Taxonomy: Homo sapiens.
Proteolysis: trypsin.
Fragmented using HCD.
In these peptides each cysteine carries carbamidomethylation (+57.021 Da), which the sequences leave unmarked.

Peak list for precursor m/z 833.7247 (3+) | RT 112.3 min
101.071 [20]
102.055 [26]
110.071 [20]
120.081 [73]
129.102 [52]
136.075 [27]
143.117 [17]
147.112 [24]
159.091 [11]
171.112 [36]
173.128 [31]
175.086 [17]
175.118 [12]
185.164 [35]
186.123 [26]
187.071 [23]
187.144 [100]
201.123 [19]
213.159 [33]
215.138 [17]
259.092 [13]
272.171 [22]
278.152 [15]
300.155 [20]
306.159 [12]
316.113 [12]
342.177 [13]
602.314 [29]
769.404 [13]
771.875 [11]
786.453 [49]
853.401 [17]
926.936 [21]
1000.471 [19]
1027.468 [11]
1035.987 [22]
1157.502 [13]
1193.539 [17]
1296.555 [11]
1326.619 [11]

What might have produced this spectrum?
LGEEAFFYHSN(deam)CKEPGIAGLMK
Match probability: 99%

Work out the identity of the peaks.
102.055 E immonium, 110.071 H immonium, 120.081 F immonium, 129.102 y(1)-18, 136.075 Y immonium, 143.117 a(2), 147.112 y(1), 171.112 b(2), 187.071 int GE, 259.092 int EE, 278.152 y(2), 300.155 b(3), 316.113 int GEE, 602.314 y(11)^2, 771.875 y(14)^2, 786.453 y(8), 853.401 y(15)^2, 926.936 y(16)^2, 1000.471 y(17)^2, 1027.468 y(18)-17^2, 1035.987 y(18)^2, 1193.539 y(21)^2, 1296.555 b(11)

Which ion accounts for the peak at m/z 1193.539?
m/z 1193.539 is assigned as y(21)^2, that is, the last 21 residues (GEEAFFYHSNCKEPGIAGLMK), charge 2+.

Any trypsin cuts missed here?
missed=1; after K13.

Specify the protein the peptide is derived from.
Thymocyte nuclear protein 1 (THYN1, Q9P016), residues 107 to 128.

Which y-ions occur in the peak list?
y1, y2, y8, y11, y14, y15, y16, y17, y18 and y21.